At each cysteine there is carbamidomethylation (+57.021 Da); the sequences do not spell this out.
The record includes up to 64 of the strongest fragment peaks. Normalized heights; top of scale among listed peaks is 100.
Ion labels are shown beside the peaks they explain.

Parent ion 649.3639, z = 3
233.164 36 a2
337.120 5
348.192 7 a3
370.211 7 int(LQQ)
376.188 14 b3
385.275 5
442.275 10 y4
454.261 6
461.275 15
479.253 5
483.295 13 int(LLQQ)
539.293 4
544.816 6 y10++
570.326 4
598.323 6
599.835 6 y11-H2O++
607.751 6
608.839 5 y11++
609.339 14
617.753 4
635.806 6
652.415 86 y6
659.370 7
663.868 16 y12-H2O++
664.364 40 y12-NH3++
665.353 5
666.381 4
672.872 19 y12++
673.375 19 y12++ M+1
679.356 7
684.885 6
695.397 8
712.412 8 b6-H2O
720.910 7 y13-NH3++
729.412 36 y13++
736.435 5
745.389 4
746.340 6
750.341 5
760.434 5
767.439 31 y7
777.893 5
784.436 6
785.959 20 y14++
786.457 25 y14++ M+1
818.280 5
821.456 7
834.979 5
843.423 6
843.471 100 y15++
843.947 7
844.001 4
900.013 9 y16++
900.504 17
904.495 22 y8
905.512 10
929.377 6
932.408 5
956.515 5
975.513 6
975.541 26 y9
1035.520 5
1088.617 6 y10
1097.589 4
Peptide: FIDLLQQIAHDPIGPIR
Estimated confidence: confident
PTMs: none; Elemental formula: C90H144N24O24; Mass error: -4.4 ppm; Intensity explained: 70%; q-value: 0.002; Stretches of unproven order: P12-I13, G14-R17

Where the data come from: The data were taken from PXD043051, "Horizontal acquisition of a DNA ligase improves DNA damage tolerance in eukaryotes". This one is from Adineta vaga. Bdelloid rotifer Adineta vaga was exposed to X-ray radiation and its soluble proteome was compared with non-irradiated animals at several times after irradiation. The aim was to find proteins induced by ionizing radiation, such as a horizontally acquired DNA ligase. Recorded for this sample: material: whole animal soluble protein extract. Proteins were subjected to digestion with trypsin. The mass spectrometer used for acquisition was timsTOF Pro.